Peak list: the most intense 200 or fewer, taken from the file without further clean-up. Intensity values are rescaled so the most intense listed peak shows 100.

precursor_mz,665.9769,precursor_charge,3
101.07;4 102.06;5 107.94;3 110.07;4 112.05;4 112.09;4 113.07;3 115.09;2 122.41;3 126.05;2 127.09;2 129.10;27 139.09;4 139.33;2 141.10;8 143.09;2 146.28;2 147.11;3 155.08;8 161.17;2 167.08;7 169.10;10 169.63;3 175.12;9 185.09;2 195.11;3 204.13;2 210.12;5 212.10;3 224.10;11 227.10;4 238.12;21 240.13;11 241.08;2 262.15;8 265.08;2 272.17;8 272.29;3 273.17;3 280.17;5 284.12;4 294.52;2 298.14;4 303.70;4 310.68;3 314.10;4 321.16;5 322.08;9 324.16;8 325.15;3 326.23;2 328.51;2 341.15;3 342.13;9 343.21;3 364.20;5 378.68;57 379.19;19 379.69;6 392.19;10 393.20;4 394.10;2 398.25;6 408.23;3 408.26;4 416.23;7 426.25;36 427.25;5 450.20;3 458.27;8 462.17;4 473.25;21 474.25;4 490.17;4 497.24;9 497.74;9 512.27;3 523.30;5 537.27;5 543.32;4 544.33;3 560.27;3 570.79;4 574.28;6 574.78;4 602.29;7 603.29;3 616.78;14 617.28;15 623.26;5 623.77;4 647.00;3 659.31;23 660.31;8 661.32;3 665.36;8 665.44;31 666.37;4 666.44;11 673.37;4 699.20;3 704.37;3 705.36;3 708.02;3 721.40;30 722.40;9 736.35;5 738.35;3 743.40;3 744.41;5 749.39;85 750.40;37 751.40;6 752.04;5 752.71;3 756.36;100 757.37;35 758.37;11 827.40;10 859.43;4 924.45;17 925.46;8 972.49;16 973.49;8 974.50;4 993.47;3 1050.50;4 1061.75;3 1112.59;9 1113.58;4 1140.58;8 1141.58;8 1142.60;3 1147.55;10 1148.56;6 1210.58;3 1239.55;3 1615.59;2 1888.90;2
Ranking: not identified
Observed mass: 1994.909 Da

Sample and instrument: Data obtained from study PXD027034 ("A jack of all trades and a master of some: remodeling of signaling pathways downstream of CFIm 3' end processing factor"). Source organism: Homo sapiens. Conditions of this sample: material: cultured cells (cell line). Tandem mass spectra were obtained on Q Exactive HF.